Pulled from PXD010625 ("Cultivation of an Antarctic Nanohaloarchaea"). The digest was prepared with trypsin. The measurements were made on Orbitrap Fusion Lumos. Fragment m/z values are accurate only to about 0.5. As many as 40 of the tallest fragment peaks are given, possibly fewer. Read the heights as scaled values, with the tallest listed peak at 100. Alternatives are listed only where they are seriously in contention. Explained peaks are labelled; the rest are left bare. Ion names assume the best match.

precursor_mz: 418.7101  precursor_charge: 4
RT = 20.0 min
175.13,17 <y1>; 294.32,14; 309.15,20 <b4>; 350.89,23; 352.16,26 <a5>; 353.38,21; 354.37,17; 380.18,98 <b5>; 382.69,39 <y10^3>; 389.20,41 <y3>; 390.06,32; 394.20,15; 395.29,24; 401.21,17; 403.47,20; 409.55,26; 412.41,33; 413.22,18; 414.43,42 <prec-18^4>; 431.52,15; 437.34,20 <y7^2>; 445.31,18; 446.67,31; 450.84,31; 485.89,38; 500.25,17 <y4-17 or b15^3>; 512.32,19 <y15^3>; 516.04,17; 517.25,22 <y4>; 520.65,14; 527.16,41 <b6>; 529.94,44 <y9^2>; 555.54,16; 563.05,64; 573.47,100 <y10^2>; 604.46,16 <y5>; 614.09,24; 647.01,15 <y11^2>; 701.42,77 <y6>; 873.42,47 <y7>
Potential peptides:
#1 HGGGAFSGKD[Carbamidomethyl]PSKVDR (likely)
Observed mass: 1670.811 Da